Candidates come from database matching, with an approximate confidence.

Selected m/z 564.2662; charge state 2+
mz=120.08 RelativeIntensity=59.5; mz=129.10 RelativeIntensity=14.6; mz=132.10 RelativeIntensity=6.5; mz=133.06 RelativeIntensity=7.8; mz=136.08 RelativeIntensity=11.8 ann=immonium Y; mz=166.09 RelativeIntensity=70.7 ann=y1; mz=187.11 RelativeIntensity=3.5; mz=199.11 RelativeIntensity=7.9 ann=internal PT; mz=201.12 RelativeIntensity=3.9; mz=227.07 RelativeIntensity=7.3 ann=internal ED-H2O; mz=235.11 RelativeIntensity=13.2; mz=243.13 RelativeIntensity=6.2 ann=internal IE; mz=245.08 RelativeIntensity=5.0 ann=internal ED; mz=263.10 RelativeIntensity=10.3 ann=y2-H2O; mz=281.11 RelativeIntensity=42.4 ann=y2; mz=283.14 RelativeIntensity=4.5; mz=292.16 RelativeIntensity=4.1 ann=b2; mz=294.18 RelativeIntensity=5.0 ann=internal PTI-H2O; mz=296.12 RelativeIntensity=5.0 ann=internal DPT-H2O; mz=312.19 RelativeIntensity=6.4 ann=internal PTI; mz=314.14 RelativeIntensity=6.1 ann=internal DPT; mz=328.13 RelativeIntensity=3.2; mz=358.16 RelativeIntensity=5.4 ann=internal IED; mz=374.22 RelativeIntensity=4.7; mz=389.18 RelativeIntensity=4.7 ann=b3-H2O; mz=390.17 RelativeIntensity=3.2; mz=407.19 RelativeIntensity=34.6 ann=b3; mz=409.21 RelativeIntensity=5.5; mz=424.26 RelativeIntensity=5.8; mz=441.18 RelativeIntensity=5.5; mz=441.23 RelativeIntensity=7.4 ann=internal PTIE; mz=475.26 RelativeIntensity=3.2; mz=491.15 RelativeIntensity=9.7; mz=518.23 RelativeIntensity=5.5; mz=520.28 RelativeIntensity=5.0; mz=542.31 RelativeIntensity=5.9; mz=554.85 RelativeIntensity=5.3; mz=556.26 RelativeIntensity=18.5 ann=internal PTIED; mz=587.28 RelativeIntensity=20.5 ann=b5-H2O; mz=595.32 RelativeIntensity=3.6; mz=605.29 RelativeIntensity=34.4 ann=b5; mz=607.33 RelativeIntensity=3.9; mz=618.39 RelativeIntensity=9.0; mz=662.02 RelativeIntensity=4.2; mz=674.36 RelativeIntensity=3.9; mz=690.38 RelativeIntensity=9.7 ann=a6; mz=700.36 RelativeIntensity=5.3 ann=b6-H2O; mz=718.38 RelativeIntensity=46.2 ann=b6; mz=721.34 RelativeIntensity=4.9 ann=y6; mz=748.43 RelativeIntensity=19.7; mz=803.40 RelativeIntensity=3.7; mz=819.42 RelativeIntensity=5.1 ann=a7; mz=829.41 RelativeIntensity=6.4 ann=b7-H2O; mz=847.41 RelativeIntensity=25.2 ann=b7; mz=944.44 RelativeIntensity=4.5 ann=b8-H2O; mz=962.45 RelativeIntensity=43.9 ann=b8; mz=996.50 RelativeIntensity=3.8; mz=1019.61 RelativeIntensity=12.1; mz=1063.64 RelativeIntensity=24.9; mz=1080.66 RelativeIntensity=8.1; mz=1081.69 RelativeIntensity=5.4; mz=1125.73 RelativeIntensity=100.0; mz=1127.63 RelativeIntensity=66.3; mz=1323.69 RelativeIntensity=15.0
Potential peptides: {"KYDPTIEDF": "99%"}
Modified residues: none
Chemical formula: C52H74N10O18
Calculated mass: 1126.5183 Da
Precursor error: -0.4 ppm
Matched intensity: 50%
Bond coverage: 6 of 8

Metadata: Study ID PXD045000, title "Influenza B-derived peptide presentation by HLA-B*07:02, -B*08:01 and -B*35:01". The sample was obtained from Homo sapiens. Sample details: strain: C1R.B*07:02; material: B-lymphoblastoid cells; genotype: transfected with HLA-B*07:02; treatment: uninfected; extract: HLA class I peptides immunopurified with W6/32 antibody; fraction: pool 8. Enzyme: none (no digestion step). Instrument used: Q Exactive.